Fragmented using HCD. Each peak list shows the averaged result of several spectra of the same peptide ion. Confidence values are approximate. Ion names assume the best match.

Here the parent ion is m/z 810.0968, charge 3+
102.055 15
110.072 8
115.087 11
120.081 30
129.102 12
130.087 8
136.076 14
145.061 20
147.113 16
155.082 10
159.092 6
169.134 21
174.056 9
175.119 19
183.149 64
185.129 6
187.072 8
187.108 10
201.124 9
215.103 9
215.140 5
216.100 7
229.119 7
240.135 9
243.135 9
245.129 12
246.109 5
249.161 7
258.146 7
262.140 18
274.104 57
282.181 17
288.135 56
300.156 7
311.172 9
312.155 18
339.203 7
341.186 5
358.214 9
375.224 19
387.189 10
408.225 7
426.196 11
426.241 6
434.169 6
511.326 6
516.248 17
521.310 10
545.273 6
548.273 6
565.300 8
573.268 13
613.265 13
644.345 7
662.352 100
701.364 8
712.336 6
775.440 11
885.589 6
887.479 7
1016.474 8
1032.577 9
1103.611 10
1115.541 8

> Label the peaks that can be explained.
y1 = 147.113, y2 = 262.140, y3 = 375.224, y4 = 565.300, y5 = 662.352, y6 = 775.440, y9 = 1032.577, y10 = 1103.611, b2 = 145.061, b3 = 274.104, b4 = 387.189, b10 = 1016.474, b11 = 1115.541, y1-H2O = 129.102, y1-NH3 = 130.087, y4-NH3 = 548.273, y5-H2O = 644.345, a3 = 246.109, AGS internal = 216.100, GSL-H2O internal = 240.135, GSL internal = 258.146, PLA internal = 282.181, GEL internal = 300.156, PVD internal = 312.155, PLAG internal = 339.203, PVDN internal = 426.196, PLAGS internal = 426.241, DNFG internal = 434.169, PW(kyn)ID internal = 516.248, PVDNF internal = 573.268, immonium E = 102.055, immonium F = 120.081, immonium W = 159.092

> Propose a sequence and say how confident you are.
1. SGELPVDNFGVPLAGSLIPW(kyn)IDK [high, 99%]

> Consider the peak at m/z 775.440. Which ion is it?
The annotation at m/z 775.440 is y6, which stands for the last 6 residues (IPWIDK), charge 1+.

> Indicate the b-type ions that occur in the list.
b2, b3, b4, b10 and b11.